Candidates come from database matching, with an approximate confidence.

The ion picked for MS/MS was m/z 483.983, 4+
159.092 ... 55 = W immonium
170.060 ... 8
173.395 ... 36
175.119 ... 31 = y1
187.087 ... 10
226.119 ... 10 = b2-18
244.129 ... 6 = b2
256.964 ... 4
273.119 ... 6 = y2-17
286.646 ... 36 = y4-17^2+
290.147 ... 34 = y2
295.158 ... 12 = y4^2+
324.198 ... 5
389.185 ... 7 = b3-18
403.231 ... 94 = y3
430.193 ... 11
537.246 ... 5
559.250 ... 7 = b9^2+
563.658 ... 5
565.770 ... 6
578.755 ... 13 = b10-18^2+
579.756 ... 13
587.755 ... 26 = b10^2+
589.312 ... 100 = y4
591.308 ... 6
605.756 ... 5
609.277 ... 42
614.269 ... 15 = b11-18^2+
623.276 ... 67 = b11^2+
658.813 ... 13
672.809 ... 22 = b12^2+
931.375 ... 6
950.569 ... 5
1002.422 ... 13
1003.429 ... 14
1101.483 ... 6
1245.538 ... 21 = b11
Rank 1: N[Deamidated]KYEVDHETGAVWLDR
Estimated probability: 98%
PTMs: deamidation on N1 | Calculated mass: 1931.9014 Da | Source protein: Inorganic pyrophosphatase (ppa, A0A0D8FST2) | Residues: 16-31 | Taxon: Ferrimicrobium acidiphilum | Measured neutral mass: 1931.903 Da | Residues whose order the peaks leave open: N1-K2, Y3-T9

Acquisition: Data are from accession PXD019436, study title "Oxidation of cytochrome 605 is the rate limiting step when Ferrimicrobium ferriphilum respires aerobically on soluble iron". Biological source: Ferrimicrobium acidiphilum DSM 19497. The protease here was trypsin. The peptide ions were fragmented by HCD; the mass spectrometer was Orbitrap Fusion.